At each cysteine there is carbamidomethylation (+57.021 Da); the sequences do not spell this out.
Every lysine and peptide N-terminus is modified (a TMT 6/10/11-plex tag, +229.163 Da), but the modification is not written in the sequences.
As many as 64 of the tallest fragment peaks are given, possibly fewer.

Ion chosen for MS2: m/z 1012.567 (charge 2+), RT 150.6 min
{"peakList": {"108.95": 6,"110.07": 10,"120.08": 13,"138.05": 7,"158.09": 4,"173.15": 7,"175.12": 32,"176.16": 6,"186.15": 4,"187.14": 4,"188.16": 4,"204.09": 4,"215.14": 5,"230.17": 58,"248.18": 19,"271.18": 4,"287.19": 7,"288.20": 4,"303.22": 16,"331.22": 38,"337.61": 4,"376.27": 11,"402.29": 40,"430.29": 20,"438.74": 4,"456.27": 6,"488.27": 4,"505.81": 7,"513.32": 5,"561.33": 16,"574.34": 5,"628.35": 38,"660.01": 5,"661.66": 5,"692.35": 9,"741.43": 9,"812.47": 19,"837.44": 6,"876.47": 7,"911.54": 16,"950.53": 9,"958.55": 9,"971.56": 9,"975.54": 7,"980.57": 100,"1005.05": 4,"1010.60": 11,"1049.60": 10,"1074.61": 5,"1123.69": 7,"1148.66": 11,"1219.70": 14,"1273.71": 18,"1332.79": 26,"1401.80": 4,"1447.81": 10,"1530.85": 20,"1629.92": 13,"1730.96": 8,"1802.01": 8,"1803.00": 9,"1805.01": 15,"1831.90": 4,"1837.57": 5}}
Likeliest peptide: TVM(+15.99)DLAVVLFETATLR - 0.99
Mods: oxidation on M3
Theoretical neutral mass: 2023.1227 Da
Intensity explained: 72%
Bond coverage: 12 of 15
From protein: Endoplasmin (Hsp90b1, P08113)
Position in protein: 709-724
Organism: Mus musculus
Neutral mass: 2023.119 Da
Order taken from the database: F10-E11, T12-T14
Assigned peaks:
immonium F: 120.08
y1-NH3+: 158.09
y1+: 175.12
whole tag: 230.17
y2-NH3+: 271.18
y2+: 288.20
a1+: 303.22
b1+: 331.22
a2+: 402.29
b2+: 430.29
b3-CH4SO+: 513.32
y5+: 561.33
b4-CH4SO+: 628.35
b4+: 692.35
b5-CH4SO+: 741.43
b6-CH4SO+: 812.47
y7+: 837.44
b6+: 876.47
b7-CH4SO+: 911.54
y8+: 950.53
b7+: 975.54
precursor-CH4SO++: 980.57
b8-CH4SO+: 1010.60
y9+: 1049.60
b8+: 1074.61
b9-CH4SO+: 1123.69
y10+: 1148.66
y11+: 1219.70
y12+: 1332.79
y13+: 1447.81
y14-CH4SO+: 1530.85
y15-CH4SO+: 1629.92

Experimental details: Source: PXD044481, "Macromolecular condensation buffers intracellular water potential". Organism: Mus musculus. Sample conditions: material: primary lung fibroblasts; tmt channels: control, hypoosmotic, hyperosmotic, low temperature, high temperature (duplicates) mixed in one run. The proteins were cleaved with trypsin. The fragmentation method was HCD, and the measurements were made on Q Exactive.